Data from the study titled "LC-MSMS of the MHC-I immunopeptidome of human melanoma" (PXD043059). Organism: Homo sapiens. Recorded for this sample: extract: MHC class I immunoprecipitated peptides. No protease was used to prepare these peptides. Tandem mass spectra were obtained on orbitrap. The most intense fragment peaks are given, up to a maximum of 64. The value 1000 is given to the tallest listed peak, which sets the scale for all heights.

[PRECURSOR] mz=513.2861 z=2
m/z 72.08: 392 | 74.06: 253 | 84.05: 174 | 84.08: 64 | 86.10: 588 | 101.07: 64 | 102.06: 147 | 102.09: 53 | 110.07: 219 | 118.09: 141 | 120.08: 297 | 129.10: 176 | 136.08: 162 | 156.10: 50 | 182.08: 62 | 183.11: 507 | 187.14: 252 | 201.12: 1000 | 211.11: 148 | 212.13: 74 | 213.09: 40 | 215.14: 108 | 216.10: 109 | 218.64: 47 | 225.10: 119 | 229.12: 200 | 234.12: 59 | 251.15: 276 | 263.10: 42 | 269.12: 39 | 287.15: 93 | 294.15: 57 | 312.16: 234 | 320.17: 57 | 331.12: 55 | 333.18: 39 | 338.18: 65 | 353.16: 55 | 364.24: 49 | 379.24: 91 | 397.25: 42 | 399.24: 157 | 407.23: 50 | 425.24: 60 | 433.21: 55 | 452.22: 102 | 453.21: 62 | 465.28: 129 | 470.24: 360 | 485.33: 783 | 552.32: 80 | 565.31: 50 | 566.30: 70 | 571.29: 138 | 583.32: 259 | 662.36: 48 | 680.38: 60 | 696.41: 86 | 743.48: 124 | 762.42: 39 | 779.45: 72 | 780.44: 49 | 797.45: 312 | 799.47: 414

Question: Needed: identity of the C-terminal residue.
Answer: Valine (V).

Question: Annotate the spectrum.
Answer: immonium V (72.08), immonium T (74.06), immonium E-H2O (84.05), immonium L/I (86.10), immonium Q (101.07), a1 (102.06), immonium H (110.07), y1 (118.09), int TL-CO (187.14), a2 (201.12), b2-H2O (211.11), int TL (215.14), int SQ (216.10), int HS (225.10), b2 (229.12), int IH (251.15), b3-H2O (312.16), int IHS-H2O (320.17), y3 (333.18), int IHS (338.18), int HSQ (353.16), int LIH (364.24), b4-H2O (425.24), y4-H2O (452.22), y4-NH3 (453.21), int TLIH (465.28), y4 (470.24), y5-H2O (565.31), y5-NH3 (566.30), y5 (583.32), y6 (696.41), y7-H2O (779.45), y7 (797.45)

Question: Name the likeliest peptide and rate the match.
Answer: EVTLIHSQV, 99%

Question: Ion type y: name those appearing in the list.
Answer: y1, y3, y4, y5, y6 and y7.

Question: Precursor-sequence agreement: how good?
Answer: The theoretical m/z is 513.2849, which gives an error of +2.3 ppm.